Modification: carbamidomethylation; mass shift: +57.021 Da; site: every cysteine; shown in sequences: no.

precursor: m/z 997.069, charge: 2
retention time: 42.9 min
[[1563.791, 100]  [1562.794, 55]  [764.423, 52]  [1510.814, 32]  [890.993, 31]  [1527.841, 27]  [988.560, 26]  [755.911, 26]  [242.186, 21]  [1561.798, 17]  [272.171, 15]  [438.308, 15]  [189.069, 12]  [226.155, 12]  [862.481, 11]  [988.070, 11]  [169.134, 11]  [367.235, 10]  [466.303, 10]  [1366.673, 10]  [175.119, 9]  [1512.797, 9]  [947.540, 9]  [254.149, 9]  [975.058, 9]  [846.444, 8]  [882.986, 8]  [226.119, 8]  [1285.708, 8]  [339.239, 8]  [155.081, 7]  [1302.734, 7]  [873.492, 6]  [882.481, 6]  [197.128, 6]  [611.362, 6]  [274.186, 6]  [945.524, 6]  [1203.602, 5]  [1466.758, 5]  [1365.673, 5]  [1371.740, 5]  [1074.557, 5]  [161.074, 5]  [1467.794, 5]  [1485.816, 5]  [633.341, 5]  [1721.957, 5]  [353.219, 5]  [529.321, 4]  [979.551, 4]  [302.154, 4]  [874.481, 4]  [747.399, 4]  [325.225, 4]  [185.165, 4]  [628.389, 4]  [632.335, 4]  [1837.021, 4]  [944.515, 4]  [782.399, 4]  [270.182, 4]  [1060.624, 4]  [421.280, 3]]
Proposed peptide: VLGPVPQGGQGLYVVTRPR (secure, 99%)
Mods: none
Chemical formula: C90H149N27O24
Matched intensity: 56%
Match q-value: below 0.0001
Protein's organism: Frankia alni
Neutral mass: 1992.123 Da
Residues whose order the peaks leave open: P6-Q7, G8-Q10, G11-V14, T16-R17
Marked peaks: {"155.081": "int. GP", "169.134": "int. PV-CO", "175.119": "y1", "185.165": "a2", "197.128": "int. PV", "226.119": "int. PQ", "242.186": "a3", "254.149": "int. GPV", "270.182": "b3", "272.171": "y2", "339.239": "a4", "367.235": "b4", "438.308": "a5", "466.303": "b5", "529.321": "y4", "611.362": "y5-NH3", "628.389": "y5", "755.911": "y14-NH3^2+", "764.423": "y14^2+", "862.481": "y16^2+", "873.492": "y7-NH3", "882.481": "y17-NH3^2+", "882.986": "y17-NH3^2+ isotope", "890.993": "y17^2+", "947.540": "y18^2+", "988.070": "precursor-H2O^2+", "988.560": "precursor-NH3^2+", "1060.624": "y9", "1285.708": "y12-NH3", "1302.734": "y12", "1510.814": "y14-NH3", "1527.841": "y14", "1721.957": "b17"}
Probable co-eluting peptide: GMLKPVYEEAQLGTAEVR, charge 2, m/z 996.02; its peaks: b2 189.069, y2 274.186, b3 302.154, y6 632.335, y9 944.515, y12 1365.673

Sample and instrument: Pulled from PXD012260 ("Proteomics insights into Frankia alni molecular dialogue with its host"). Sample organism: Frankia alni ACN14a. Experimental condition: strain: ACN14a. Digestion of the proteins employed trypsin. Data were collected on Q Exactive.